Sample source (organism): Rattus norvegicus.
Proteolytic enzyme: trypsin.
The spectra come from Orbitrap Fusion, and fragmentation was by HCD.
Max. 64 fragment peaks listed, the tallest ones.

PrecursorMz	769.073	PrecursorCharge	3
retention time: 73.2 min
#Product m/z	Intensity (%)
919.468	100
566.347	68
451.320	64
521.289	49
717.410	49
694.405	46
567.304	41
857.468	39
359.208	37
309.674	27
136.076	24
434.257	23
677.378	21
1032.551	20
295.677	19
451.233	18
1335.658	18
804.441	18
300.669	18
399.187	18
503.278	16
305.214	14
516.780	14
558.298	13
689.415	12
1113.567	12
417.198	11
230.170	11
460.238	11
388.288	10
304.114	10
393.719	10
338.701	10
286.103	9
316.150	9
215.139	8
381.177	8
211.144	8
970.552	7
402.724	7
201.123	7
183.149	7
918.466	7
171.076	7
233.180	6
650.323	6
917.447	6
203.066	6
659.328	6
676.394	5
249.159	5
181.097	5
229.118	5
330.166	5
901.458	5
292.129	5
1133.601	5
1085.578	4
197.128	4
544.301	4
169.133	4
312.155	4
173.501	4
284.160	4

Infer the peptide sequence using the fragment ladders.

Precursor neutral mass is 2304.197 Da (m/z 769.073, charge state 3+).

y ions, from the C-terminus, starting at water plus a proton (19.018):
y1 451.320: +432.302 = K(+304.21)
y2 566.347: +115.027 = D
y3 694.405: +128.058 = Q
y4 857.468: +163.063 = Y
y5 970.552: +113.084 = L/I
y6 1085.578: +115.026 = D
End of the y ladder to MH+: 1219.63 = a gap, not read here

The b ladder begins at 1.007 (a proton) and is read from the N-terminus:
b1 434.257: +433.250 = E with the terminal +304.21
b2 521.289: +87.032 = S
b4 717.410: +196.121 = tentatively P + V, order unknown
b5 804.441: +87.031 = S
b6 919.468: +115.027 = D
b7 1032.551: +113.083 = L/I
b8 1133.601: +101.050 = T
b10 1335.658: +202.057 = tentatively D + S, order unknown

The complement of y 1085.578 lies 87.03 from b 1133.601: S

Combined: [TMTpro]-ES{196.121}SDLTSDLYQDK[TMTpro]. These steps give only the mass of each gap. I and L are not distinguished.

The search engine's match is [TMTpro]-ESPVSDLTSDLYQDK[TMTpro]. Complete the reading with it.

The gap of 196.121 is PV, calculated 196.121.
Whole peptide: calculated 2304.198 Da, measured 2304.197.

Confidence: 99%
Interpreted peaks:
136.076 → immonium Y
169.133 → int(PV-CO)
197.128 → int(PV)
201.123 → int(DL-CO)
203.066 → int(SD)
215.139 → int(LT)
229.118 → int(DL)
284.160 → int(SPV)
286.103 → int(TSD-H2O)
292.129 → int(YQ)
304.114 → int(TSD)
305.214 → intact tag
312.155 → int(DLT-H2O)
316.150 → int(SDL)
330.166 → int(DLT)
338.701 → y3-H2O^2+
399.187 → int(PVSD)
417.198 → int(SDLT)
434.257 → b1
451.320 → y1
503.278 → b2-H2O
521.289 → b2
566.347 → y2
676.394 → y3-H2O
677.378 → y3-NH3
689.415 → a4
694.405 → y3
717.410 → b4
804.441 → b5
857.468 → y4
901.458 → b6-H2O
919.468 → b6
970.552 → y5
1032.551 → b7
1085.578 → y6
1133.601 → b8
1335.658 → b10